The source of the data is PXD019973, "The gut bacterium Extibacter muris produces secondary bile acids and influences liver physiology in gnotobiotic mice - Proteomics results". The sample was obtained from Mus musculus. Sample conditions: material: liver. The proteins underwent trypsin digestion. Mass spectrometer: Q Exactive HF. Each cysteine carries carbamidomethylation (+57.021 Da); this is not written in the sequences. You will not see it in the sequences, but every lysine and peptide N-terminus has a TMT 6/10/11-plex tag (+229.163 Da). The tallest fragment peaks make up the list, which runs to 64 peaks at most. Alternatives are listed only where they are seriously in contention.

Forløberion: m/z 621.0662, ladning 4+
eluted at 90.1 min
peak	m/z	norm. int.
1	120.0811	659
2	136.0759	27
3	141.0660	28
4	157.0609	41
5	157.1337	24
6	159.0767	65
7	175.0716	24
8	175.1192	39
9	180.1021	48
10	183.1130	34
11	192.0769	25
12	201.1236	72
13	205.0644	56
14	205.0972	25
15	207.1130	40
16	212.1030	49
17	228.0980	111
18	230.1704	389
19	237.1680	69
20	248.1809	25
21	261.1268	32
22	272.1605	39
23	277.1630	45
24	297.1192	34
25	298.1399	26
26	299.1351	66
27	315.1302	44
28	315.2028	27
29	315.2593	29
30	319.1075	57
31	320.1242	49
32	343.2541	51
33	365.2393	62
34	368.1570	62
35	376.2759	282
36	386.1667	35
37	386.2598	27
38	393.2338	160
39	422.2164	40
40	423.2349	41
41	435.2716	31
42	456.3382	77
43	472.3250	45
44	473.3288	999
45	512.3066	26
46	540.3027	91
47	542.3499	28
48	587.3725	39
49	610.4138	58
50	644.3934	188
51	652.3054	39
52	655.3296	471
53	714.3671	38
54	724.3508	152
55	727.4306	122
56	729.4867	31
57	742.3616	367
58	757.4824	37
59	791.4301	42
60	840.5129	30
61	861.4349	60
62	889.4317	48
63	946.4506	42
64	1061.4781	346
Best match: YFDSFGDLSSASAIM(+15.99)GNPK, probability 99%
Mods: oxidation on M15
Monoisotopic mass: 2480.2299 Da
Precursor mass error: +2.3 ppm
Matched intensity: 82%
Residues the ladder does not order: L8-I14
Fragment annotation:
Imm-F 120.08
Imm-Y 136.08
int SA-H2O 141.07
int SS-H2O 157.06
int SA 159.08
int SS 175.07
int LS-H2O 183.11
int LS 201.12
int M(+15.99)G 205.06
int FG 205.10
int NP 212.10
whole tag 230.17
y(2)++ 237.17
int IM(+15.99) 261.13
int SAI 272.16
int M(+15.99)GN 319.11
int FGD 320.12
a(1)+ 365.24
y(1)+ 376.28
b(1)+ 393.23
y(2)+ 473.33
a(2)+ 512.31
b(2)+ 540.30
y(3)+ 587.37
y(4)+ 644.39
b(3)+ 655.33
a(4)+ 714.37
b(4)-H2O+ 724.35
y(5)-CH4SO+ 727.43
b(4)+ 742.36
y(5)+ 791.43
y(6)-CH4SO+ 840.51
y(15)-H2O++ 861.43
b(5)+ 889.43
b(6)+ 946.45
b(7)+ 1061.48